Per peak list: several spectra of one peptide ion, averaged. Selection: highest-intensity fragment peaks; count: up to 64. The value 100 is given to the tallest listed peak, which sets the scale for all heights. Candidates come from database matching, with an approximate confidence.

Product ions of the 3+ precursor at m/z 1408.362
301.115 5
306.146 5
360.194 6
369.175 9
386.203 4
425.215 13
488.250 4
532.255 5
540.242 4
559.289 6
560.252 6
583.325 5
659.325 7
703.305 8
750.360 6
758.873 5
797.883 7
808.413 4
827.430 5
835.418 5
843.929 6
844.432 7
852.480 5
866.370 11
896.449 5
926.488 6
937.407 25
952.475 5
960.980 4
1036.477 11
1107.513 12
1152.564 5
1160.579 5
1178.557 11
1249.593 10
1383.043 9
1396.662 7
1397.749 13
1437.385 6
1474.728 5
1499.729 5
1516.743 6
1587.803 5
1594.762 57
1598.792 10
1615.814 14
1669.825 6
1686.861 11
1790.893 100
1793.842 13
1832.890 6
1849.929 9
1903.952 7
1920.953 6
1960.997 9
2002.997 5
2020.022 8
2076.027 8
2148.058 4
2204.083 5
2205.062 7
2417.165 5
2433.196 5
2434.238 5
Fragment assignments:
y16	1790.893
y14	1594.762
y7	937.407
b14	1615.814
y3	425.215
y9	1107.513
y6	866.370
y10	1178.557
b15	1686.861
y8	1036.477
y11	1249.593
b14-17	1598.792
b16	1849.929
y18	1960.997
y5	703.305
b18	2020.022
y19	2076.027
y14^2+	797.883
y20 iso1	2205.062
b15^2+ iso1	844.432
y17	1903.952
y12	1396.662
b13	1516.743
b17	1920.953
b15-17	1669.825
b16-17	1832.890
int PTFAAA	559.289
b13-17^2+	750.360
b15^2+	843.929
b22 iso1	2434.238
b18-17	2002.997
b21^2+	1160.579
y17^2+	952.475
b22	2433.196
b15-17^2+	835.418
int QN(deam)G	301.115
a14	1587.803
b13^2+	758.873
y20	2204.083
int AYA	306.146
b13-17	1499.729
y4	540.242
b17^2+	960.980
int PTFAA	488.250
b19	2148.058
b14^2+	808.413
Best candidate: QIADDYQQALRDVVAYAVQN(deam)GIPVPTFAAAVAYYDSYR, probability 0.99
Intensity explained: 80%
Bond coverage: 21 of 37
Order not fixed by the main ion series: Q1-V13, P23-V24, P25-T26, S36-R38

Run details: Material from Escherichia coli was analysed. Fragmentation was carried out by HCD.